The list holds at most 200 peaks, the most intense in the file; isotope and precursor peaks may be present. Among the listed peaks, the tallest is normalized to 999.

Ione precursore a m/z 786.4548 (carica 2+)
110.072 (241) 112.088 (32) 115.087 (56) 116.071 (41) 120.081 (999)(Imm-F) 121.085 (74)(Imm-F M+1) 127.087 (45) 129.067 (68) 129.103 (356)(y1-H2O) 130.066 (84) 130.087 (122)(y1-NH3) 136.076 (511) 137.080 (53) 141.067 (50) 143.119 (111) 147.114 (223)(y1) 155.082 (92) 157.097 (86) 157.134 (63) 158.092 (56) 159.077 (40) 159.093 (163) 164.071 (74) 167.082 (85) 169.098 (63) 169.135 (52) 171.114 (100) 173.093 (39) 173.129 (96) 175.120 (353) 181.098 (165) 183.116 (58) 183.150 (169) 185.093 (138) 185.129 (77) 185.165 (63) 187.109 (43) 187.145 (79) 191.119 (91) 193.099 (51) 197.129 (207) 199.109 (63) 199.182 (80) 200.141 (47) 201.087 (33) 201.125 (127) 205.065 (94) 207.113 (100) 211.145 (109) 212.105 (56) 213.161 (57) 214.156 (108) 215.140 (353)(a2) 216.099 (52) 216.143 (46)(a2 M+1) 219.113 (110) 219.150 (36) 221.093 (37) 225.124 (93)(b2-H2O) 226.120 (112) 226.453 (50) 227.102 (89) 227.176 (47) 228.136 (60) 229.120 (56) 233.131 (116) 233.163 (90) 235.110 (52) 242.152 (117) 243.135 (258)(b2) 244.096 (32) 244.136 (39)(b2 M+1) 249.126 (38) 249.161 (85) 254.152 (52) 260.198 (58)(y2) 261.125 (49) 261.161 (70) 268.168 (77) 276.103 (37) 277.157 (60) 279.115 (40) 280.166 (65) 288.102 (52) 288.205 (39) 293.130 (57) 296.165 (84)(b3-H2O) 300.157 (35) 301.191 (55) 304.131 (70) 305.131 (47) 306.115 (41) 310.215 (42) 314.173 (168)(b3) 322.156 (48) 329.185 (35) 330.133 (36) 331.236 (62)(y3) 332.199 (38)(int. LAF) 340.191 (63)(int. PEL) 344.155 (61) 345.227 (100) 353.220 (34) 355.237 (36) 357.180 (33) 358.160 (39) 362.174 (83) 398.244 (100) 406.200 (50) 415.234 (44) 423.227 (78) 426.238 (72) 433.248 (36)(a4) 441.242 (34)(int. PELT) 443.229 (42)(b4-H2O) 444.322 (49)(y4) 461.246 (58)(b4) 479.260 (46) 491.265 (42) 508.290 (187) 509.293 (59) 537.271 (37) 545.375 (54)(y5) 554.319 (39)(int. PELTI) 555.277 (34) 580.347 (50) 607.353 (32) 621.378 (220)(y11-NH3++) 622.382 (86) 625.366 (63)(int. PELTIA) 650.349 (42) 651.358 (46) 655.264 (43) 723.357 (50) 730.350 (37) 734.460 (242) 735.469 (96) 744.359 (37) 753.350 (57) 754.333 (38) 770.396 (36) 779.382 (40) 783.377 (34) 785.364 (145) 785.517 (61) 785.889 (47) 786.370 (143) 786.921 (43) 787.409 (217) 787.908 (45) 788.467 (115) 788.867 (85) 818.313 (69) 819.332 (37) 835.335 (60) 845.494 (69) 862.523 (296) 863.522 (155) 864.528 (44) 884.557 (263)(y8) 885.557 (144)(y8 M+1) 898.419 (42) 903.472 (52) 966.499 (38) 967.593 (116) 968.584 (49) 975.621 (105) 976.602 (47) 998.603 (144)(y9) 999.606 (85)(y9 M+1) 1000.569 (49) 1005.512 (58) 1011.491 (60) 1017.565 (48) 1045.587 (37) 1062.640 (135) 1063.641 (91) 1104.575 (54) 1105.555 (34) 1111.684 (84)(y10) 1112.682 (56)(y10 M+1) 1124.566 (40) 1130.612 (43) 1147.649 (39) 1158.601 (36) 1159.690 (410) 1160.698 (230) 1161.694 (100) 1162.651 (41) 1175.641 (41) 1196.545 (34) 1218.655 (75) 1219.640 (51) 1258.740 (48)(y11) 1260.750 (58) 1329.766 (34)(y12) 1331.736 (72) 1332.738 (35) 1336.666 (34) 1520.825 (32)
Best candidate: ELAFLNPELTIALK
Estimated probability: 99%
Other possibilities: none found
Monoisotopic mass: 1570.8970 Da; Precursor error: -1.3 ppm; Cleavages seen: 10 of 13; Neutral mass: 1570.895 Da; Residues the ladder does not order: E1-L2, P7-L9

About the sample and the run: The protease used was trypsin. Peptides were fragmented with HCD.